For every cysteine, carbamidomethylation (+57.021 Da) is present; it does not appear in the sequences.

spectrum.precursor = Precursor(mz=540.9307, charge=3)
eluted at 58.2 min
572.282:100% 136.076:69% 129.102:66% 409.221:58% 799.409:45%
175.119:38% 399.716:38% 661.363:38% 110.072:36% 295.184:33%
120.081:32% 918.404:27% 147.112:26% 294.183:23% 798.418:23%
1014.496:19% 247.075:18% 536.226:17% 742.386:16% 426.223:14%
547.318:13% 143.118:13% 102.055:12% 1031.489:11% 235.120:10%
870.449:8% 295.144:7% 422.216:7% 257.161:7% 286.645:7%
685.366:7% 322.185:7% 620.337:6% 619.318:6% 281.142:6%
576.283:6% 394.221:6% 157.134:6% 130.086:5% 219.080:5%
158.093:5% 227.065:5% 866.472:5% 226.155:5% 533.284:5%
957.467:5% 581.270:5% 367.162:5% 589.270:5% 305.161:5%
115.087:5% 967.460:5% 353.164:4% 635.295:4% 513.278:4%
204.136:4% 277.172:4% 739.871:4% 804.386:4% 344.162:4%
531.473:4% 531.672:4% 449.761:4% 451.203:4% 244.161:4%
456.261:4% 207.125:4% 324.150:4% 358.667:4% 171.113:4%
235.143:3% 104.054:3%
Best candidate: EDKPHGSAGGLYSFR, 99%
Bonds covered: 11 of 14
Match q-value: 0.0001
Precursor neutral mass: 1619.770 Da
Order not shown by the fragments: E1-P4
Assignments: 175.12 y1, 322.19 y2, 409.22 y3, 572.28 y4, 286.65 y4^2+, 685.37 y5, 742.39 y6, 799.41 y7, 870.45 y8, 957.47 y9, 1014.50 y10, 576.28 y11^2+, 158.09 y1-NH3, 305.16 y2-NH3, 227.07 b2-H2O, 589.27 b5-H2O, 295.14 b5-H2O^2+, 367.16 b7-H2O^2+, 918.40 b10-H2O, 1031.49 b11-H2O, 102.06 a1, 143.12 internal-GL-CO, 171.11 internal-GL, 207.13 internal-PH-CO, 226.16 internal-KP, 235.12 internal-PH, 110.07 immonium H, 120.08 immonium F, 136.08 immonium Y

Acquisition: Protease used: trypsin. MS/MS acquired on Q Exactive.